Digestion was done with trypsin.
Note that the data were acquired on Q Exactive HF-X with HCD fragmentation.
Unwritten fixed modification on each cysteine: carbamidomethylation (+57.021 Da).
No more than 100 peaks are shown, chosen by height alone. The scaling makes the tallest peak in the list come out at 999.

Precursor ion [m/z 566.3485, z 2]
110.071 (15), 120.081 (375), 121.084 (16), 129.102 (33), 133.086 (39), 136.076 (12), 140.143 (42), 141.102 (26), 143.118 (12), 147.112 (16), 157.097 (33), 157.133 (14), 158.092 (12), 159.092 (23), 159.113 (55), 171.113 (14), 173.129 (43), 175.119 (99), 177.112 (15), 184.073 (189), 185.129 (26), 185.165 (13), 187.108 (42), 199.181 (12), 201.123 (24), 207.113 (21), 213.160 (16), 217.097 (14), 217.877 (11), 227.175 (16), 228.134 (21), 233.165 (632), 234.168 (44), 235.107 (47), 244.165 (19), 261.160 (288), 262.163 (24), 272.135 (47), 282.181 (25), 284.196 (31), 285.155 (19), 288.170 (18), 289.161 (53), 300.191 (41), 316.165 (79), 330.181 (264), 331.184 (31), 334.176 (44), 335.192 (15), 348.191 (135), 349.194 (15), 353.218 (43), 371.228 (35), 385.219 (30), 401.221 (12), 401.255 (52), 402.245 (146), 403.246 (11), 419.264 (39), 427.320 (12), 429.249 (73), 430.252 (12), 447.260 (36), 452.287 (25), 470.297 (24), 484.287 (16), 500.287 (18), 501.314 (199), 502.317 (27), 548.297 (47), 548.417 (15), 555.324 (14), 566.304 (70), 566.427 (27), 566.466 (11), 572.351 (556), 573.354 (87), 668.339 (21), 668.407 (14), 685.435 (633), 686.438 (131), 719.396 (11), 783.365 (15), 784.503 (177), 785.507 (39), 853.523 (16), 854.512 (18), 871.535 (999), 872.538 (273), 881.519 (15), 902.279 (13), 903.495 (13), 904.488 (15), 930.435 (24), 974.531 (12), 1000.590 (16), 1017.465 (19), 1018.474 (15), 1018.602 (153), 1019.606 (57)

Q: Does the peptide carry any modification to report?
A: No modification to report.

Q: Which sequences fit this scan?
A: IFSVLAVINR, near certain, 99%

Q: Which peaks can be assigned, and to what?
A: 175.119 [y1], 289.161 [y2], 402.245 [y3], 501.314 [y4], 572.351 [y5], 685.435 [y6], 784.503 [y7], 871.535 [y8], 1018.602 [y9], 261.160 [b2], 348.191 [b3], 447.260 [b4], 158.092 [y1-NH3], 272.135 [y2-NH3], 385.219 [y3-NH3], 484.287 [y4-NH3], 555.324 [y5-NH3], 668.407 [y6-NH3], 853.523 [y8-H2O], 854.512 [y8-NH3], 1000.590 [y9-H2O], 330.181 [b3-H2O], 429.249 [b4-H2O], 233.165 [a2], 419.264 [a4], 143.118 [internal-AV-CO], 157.133 [internal-LA-CO], 159.113 [internal-SV-CO], 171.113 [internal-AV], 185.129 [internal-LA], 185.165 [internal-VL-CO], 187.108 [internal-SV], 207.113 [internal-FS-CO], 213.160 [internal-VL], 217.097 [internal-FS-H2O], 228.134 [internal-IN], 235.107 [internal-FS], 282.181 [internal-SVL-H2O], 284.196 [internal-VLA], 300.191 [internal-SVL], 316.165 [internal-FSV-H2O], 334.176 [internal-FSV], 371.228 [internal-SVLA], 120.081 [imm. F], 121.084 [imm. F isotope], 234.168 [a2 isotope], 262.163 [b2 isotope], 331.184 [b3-H2O isotope], 349.194 [b3 isotope], 403.246 [y3 isotope], 430.252 [b4-H2O isotope], 502.317 [y4 isotope], 573.354 [y5 isotope], 686.438 [y6 isotope], 785.507 [y7 isotope], 872.538 [y8 isotope], 1019.606 [y9 isotope]